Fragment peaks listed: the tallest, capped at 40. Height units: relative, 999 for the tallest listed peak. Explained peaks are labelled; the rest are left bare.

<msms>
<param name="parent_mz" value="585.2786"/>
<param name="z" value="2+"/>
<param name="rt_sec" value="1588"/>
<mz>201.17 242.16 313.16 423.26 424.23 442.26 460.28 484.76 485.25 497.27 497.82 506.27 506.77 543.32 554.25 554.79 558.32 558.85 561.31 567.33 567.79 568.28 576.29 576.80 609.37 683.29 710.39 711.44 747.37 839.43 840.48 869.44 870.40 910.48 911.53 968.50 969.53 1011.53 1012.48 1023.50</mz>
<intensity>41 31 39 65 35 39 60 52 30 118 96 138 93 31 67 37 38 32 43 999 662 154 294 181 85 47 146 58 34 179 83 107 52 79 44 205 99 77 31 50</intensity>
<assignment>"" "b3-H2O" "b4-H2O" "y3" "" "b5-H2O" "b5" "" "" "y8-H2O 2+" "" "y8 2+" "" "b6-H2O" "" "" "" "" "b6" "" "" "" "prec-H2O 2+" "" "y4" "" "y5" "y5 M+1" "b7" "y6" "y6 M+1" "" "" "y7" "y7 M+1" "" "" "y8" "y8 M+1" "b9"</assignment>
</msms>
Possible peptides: {"GTTAETWFEK": "99%"}
Modifications: none; Chemical formula: C53H76N12O18; Calculated monoisotopic mass: 1168.5401 Da; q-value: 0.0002; Species: Bifidobacterium longum; Order taken from the database: G1-T2, F8-E9

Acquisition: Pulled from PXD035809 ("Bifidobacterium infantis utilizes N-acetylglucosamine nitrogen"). Organisms in this study: Bifidobacterium longum subsp. infantis and Bifidobacterium longum subsp. infantis ATCC 15697 = JCM 1222 = DSM 20088. The study tests whether Bifidobacterium longum subsp. infantis can use the nitrogen in N-acetylglucosamine (NAG), an amino sugar residue of human milk oligosaccharides, as a nitrogen source. The type strain was grown in modified MRS with complex nitrogen, L-cysteine only, or L-cysteine plus NAG, in triplicate. Some cultures carried 15N-labeled NAG or 15N-labeled L-cysteine so that incorporation into the proteome could be tracked and compared. enzyme=trypsin. MS used: Orbitrap Fusion. Fragment tolerance: 0.5 m/z.